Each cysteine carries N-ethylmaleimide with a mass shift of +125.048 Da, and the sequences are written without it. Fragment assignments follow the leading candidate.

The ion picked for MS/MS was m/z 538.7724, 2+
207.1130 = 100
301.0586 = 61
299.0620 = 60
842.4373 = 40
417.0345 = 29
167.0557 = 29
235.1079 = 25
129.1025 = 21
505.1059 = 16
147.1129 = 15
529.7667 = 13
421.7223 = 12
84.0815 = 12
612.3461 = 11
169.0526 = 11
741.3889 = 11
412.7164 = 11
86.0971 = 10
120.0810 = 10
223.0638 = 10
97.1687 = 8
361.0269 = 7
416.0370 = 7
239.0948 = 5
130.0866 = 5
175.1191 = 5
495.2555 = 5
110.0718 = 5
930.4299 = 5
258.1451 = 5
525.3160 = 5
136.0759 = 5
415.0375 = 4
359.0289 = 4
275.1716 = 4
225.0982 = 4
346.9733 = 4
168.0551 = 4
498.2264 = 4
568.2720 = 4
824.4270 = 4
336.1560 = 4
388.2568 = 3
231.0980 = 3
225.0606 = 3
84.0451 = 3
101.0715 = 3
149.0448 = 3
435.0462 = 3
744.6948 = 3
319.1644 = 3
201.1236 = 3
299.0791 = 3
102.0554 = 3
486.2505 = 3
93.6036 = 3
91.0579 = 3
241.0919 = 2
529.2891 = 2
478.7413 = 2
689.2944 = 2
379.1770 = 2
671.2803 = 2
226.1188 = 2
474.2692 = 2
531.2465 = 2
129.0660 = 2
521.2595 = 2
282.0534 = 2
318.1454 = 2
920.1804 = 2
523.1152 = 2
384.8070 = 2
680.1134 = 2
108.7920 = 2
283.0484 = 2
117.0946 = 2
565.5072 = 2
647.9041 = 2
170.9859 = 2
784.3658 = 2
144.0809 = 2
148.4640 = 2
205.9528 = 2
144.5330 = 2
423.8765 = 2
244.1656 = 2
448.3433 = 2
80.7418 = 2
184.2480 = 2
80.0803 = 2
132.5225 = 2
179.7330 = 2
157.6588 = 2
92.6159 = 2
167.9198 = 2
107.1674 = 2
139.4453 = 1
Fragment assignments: 84.0451 imm. E-H2O; 84.0815 imm. K-NH3; 86.0971 imm. L/I; 101.0715 imm. Q; 102.0554 imm. E; 110.0718 imm. H; 120.0810 imm. F; 129.1025 y1-H2O; 130.0866 y1-NH3; 147.1129 y1; 207.1130 a2; 225.0982 int SH; 231.0980 int TE; 235.1079 b2; 258.1451 y2-NH3; 275.1716 y2; 318.1454 b3-H2O; 336.1560 b3; 388.2568 y3; 412.7164 y7-H2O^2; 421.7223 y7^2; 486.2505 y8-H2O^2; 495.2555 y8^2; 525.3160 y4; 529.7667 parent-H2O^2; 612.3461 y5; 671.2803 b6-H2O; 689.2944 b6; 741.3889 y6; 784.3658 b7-H2O; 824.4270 y7-H2O; 842.4373 y7; 930.4299 b8
Top hit: SFTESHLQK
Certainty: secure
Alternatives: none found
Calculated mass: 1075.5298 Da; Error: +0.4 ppm; Bonds covered: 8 of 8; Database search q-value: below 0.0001; From protein: E3 ubiquitin-protein ligase UBR1 (Ubr1, Q9VX91); Location: 934-942; Protein's organism: Drosophila melanogaster; Measured neutral mass: 1075.530 Da; Stretches of unproven order: none

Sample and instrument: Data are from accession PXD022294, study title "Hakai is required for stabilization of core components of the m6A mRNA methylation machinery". The biological source of the sample is Drosophila melanogaster. The sample: strain: S2R+; material: cells; genotype: control knockdown (lacZ dsRNA). Cleaved with trypsin. Instrument: Q Exactive Plus (fragmentation by HCD).